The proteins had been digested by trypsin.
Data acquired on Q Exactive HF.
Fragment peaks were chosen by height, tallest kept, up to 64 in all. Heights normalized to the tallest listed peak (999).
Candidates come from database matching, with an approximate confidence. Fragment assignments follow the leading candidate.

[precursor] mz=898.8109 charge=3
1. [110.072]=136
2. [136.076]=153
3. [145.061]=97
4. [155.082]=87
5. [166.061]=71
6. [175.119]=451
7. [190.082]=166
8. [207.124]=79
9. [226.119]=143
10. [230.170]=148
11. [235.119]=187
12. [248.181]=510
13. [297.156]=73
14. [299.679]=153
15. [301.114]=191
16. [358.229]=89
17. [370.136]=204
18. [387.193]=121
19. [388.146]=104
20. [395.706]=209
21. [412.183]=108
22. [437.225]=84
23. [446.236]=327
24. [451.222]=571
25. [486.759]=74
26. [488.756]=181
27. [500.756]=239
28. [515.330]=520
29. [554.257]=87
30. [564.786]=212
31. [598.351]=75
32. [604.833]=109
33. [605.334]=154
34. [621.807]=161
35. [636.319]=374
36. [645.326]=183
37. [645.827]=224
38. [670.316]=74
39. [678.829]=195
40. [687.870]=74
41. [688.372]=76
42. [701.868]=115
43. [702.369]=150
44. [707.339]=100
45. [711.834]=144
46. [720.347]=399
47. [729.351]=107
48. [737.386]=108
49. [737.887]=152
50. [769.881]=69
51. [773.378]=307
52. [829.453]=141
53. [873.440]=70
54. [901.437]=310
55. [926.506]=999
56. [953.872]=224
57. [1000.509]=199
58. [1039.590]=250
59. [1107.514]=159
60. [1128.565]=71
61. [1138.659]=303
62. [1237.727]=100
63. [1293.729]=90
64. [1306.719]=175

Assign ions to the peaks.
{"926.51": "y(10)", "451.22": "b(5)++", "515.33": "y(5)", "175.12": "y(1)", "720.35": "b(10)-H2O++", "636.32": "b(3)", "901.44": "b(5)", "773.38": "b(4)", "1138.66": "y(12)", "1039.59": "y(11)", "500.76": "b(6)++", "564.79": "b(7)++", "1000.51": "b(6)", "678.83": "b(9)++", "621.81": "b(8)++", "136.08": "immonium Y", "230.17": "cleaved tag", "226.12": "internal-PGA", "829.45": "y(9)", "110.07": "immonium H", "387.19": "b(4)++", "412.18": "internal-PGAAD", "729.35": "b(10)++", "1237.73": "y(13)", "358.23": "b(1)", "155.08": "internal-PG", "670.32": "b(9)-NH3++", "297.16": "internal-PGAA", "1128.57": "b(7)", "873.44": "a(5)", "769.88": "b(11)-H2O++"}

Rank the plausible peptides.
{"(tmt)-QYDHQVQNNTVVLPGAADAAVVR": 0.99}